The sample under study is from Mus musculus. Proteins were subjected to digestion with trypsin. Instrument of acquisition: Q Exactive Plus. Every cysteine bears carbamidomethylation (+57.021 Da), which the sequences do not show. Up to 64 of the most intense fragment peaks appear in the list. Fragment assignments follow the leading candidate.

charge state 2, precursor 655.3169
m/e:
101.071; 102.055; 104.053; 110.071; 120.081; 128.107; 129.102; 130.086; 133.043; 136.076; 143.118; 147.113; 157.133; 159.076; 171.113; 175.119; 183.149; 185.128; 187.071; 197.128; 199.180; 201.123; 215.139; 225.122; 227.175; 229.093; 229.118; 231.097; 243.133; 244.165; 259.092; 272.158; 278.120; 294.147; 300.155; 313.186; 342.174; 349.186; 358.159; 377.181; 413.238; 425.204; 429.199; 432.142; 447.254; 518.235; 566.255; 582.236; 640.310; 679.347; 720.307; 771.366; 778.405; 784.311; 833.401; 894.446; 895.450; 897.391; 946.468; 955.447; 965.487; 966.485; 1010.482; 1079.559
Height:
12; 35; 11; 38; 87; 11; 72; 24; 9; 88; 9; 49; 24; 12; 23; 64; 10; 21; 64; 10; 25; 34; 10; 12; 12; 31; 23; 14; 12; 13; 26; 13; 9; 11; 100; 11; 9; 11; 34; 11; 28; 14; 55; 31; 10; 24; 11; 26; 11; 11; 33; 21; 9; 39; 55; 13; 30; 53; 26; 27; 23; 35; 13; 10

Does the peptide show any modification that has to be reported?
Yes. Reportable: oxidation on W6 and oxidation on M9.

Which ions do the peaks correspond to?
[(147.113, "y1"), (294.147, "y2"), (582.236, "y4"), (784.311, "y5"), (897.391, "y6"), (1010.482, "y7"), (187.071, "b2"), (300.155, "b3"), (413.238, "b4"), (129.102, "y1-18"), (130.086, "y1-17"), (518.235, "y4-64"), (833.401, "y6-64"), (159.076, "a2"), (272.158, "a3"), (101.071, "immonium Q"), (104.053, "immonium M"), (133.043, "immonium C(cam)")]

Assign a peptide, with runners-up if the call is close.
  DALLLW(+15.99)CQM(+15.99)K (prob. 0.90)